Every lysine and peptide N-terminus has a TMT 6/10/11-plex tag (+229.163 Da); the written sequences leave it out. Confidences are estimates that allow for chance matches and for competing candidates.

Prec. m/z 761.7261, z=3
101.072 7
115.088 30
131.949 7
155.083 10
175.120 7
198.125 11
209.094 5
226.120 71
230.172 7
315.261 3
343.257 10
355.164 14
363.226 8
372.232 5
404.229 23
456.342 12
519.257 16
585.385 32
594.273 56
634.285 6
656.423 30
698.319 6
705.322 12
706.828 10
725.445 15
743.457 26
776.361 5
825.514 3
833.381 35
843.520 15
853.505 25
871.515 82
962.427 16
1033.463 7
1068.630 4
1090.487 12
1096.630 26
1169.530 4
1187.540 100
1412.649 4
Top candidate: LLEASQPQPGAEGAADDASAR [99%]
Chemical formula: C92[13C]4H156N27[15N]O36
Monoisotopic mass: 2282.1342 Da
Error: +9.8 ppm
Share of listed intensity explained: 93%
Bonds covered: 17 of 20
Observed mass: 2282.156 Da
Order not fixed by the main ion series: P7-Q8, A18-A20
Peaks accounted for:
Q immonium: 101.072
internal PG: 155.083
y1: 175.120
internal QP-CO: 198.125
internal QP: 226.120
cleaved tag: 230.172
a1: 315.261
b1: 343.257
internal PGAE: 355.164
y4: 404.229
b2: 456.342
y5: 519.257
b3: 585.385
y13^2: 594.273
y6: 634.285
b4: 656.423
y15-NH3^2: 698.319
y7: 705.322
y15^2: 706.828
b5-H2O: 725.445
b5: 743.457
y8: 776.361
y9: 833.381
a6: 843.520
b6-H2O: 853.505
b6: 871.515
y10: 962.427
y11: 1033.463
a8: 1068.630
y12: 1090.487
b8: 1096.630
y13-H2O: 1169.530
y13: 1187.540
y15: 1412.649

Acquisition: Proteins were proteolysed with trypsin. Ion dissociation was performed by HCD.